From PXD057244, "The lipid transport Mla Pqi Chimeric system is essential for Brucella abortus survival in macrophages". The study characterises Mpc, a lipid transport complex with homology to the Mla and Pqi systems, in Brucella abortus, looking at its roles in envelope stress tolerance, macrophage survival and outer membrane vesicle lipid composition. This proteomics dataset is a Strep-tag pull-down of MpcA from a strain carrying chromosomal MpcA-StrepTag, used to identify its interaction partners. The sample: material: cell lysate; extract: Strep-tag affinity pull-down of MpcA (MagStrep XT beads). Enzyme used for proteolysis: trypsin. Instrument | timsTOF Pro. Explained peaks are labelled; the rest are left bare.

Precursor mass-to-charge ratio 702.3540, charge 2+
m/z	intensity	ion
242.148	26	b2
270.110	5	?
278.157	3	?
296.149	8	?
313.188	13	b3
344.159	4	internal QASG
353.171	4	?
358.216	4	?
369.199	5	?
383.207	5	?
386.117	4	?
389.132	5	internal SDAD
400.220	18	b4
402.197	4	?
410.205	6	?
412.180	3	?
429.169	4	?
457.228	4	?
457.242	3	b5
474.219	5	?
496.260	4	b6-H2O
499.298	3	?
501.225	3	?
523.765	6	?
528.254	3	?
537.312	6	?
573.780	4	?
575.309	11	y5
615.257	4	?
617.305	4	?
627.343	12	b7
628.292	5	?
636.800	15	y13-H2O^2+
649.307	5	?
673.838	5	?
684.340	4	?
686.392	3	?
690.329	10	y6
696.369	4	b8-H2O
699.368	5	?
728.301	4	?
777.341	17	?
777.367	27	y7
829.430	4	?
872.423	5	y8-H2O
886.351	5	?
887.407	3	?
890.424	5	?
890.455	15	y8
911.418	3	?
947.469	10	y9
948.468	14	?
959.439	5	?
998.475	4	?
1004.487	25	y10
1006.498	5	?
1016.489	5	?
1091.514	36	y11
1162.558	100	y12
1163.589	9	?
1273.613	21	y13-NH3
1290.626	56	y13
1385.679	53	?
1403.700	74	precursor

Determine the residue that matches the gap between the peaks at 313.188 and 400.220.
For a gap of 87.032, the match is serine (S), with residue mass 87.032.

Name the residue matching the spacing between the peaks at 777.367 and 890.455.
The gap is 113.088, which matches leucine or isoleucine (L/I), residue mass 113.084.

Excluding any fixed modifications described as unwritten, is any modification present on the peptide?
Negative.

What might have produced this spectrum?
  IQASGGLSDADIEK (confidence 0.99)

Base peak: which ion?
Identity of m/z 1162.558: y12 - the last 12 residues (ASGGLSDADIEK), charge 1+.